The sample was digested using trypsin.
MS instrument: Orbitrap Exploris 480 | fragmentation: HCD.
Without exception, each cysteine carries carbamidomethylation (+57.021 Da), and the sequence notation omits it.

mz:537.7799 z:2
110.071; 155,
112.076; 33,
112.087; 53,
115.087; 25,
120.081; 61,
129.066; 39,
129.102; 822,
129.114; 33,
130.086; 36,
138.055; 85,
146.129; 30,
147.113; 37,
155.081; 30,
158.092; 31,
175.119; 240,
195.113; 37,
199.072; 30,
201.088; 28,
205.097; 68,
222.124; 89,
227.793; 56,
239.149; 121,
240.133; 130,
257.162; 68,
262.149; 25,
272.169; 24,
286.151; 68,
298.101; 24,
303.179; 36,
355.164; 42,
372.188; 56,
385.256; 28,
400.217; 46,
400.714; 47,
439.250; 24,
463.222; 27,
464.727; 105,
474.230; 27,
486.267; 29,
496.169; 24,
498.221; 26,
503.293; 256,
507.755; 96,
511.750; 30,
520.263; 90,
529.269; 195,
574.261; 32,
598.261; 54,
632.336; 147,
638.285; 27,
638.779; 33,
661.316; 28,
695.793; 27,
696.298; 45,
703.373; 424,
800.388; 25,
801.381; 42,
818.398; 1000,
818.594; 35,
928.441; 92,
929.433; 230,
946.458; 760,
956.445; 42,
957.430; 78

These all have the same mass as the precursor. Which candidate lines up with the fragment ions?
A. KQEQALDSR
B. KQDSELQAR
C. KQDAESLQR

Candidate C, KQDAESLQR. Matched b and y fragment ions: 5 for A, 6 for B and 9 for C.

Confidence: 99%
Fragment assignments:
112.09  Imm-R-17
129.11  Imm-R
158.09  y1-17
175.12  y1
201.09  internal AE
239.15  b2-18
240.13  b2-17
257.16  b2
286.15  y2-17
303.18  y2
355.16  b3-17
372.19  b3
464.73  y8-18(2+)
486.27  y4-17
503.29  y4
529.27  parent-17(2+)
632.34  y5
703.37  y6
800.39  y7-18
818.40  y7
928.44  y8-18
929.43  y8-17
946.46  y8